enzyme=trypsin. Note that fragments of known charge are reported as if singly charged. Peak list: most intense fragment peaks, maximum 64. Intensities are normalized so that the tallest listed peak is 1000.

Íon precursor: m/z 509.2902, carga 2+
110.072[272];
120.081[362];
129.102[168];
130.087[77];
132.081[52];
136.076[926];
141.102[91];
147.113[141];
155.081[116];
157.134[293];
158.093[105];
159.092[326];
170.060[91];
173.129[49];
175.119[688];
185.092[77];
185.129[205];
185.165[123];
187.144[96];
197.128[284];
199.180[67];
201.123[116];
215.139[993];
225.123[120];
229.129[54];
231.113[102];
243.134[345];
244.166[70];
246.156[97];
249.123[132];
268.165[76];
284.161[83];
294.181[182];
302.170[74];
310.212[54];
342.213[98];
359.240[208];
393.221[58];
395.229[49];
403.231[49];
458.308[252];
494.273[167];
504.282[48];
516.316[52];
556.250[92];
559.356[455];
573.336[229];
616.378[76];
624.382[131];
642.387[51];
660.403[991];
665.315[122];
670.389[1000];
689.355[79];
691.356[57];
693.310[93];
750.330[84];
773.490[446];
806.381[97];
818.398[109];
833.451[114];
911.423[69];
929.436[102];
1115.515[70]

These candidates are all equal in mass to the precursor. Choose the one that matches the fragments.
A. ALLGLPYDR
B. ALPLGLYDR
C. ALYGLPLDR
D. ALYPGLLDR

The answer is D.

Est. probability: 99%
What each peak is: 670.389 -> y6; 136.076 -> immonium Y; 175.119 -> y1; 157.134 -> a2; 573.336 -> y5; 185.129 -> b2; 833.451 -> y7; 158.093 -> y1-NH3; 268.165 -> int. PGL; 516.316 -> y4; 403.231 -> y3